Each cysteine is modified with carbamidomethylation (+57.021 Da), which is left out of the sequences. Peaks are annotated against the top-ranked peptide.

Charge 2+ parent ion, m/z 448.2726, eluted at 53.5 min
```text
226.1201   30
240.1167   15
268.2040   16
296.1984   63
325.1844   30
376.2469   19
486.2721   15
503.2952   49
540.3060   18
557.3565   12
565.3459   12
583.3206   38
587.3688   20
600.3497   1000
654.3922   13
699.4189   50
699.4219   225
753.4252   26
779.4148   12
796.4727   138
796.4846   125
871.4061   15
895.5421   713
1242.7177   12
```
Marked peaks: y4 503.2952; y5 +P 600.3497; y6 +V 699.4189; y7 +P 796.4727; b3 +VPV 296.1984; y4-NH3 486.2721; y5-NH3 583.3206; a3 268.2040; precursor 895.5421; int PQ 226.1201
Best match: VPVPQVTR
Estimated probability: 0.99
PTMs: none
Chemical formula: C40H70N12O11
Calculated mass: 894.5287 Da

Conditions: Sample organism: Xenopus laevis. The study asks which chromatin-bound and nuclear proteins interact with Polo-like kinase 1 during unperturbed DNA replication in Xenopus egg extracts. Sperm nuclei replicated in extract for 15 or 60 minutes were cross-linked, their chromatin was sheared, and it was immunoprecipitated with anti-Plk1 or pre-immune control serum before shotgun proteomics. Sample conditions: material: chromatin immunoprecipitate from sperm nuclei replicated in egg extract; extract: formaldehyde cross-linked chromatin immunoprecipitation, in-gel tryptic digest. Cleavage enzyme: trypsin. Data acquired on TripleTOF 4600.